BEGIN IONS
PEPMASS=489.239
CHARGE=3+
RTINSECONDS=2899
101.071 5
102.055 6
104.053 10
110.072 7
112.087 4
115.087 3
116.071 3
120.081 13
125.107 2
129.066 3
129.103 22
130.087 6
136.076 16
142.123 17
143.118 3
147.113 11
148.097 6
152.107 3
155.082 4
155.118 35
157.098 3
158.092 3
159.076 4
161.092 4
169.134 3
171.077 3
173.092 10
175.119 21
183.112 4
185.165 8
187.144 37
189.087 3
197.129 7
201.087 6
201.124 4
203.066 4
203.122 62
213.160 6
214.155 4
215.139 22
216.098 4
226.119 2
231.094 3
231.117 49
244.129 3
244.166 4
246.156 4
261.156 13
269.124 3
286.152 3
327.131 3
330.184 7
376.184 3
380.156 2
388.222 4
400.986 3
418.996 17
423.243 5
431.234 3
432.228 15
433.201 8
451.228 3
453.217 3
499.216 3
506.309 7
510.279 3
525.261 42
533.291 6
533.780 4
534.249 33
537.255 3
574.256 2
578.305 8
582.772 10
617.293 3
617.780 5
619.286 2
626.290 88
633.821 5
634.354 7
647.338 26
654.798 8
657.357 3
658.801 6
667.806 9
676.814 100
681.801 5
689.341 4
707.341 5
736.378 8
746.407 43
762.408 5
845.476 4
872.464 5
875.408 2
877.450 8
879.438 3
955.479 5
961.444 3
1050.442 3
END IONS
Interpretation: ITSDADREFQQR (0.99)
Cleavages seen: 9 of 11
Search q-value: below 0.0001
Measured neutral mass: 1464.695 Da
Residues the ladder does not order: A5-D6
Fragment assignments: {"immonium Q": 101.07, "immonium E": 102.06, "immonium R-NH3": 112.09, "immonium F": 120.08, "y1-NH3": 158.09, "y1": 175.12, "a2": 187.14, "b2-H2O": 197.13, "b2": 215.14, "y2-NH3": 286.15, "y3": 431.23, "y6++": 432.23, "y8++": 525.26, "y9-NH3++": 574.26, "y4": 578.31, "y9++": 582.77, "y10-NH3++": 617.78, "y10++": 626.29, "y11-H2O++": 667.81, "y11++": 676.81, "y5-H2O": 689.34, "y5": 707.34, "y7-NH3": 961.44}

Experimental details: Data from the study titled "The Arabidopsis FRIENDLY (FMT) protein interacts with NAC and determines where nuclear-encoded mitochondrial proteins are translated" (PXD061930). Derived from Arabidopsis thaliana. Sample details: material: seedlings; time: 8 days growth, 6 h biotin labelling; medium: liquid medium; extract: streptavidin-purified biotinylated proteins, on-bead trypsin digest. The digesting enzyme was trypsin. Measurements were performed with Q Exactive Plus as the instrument.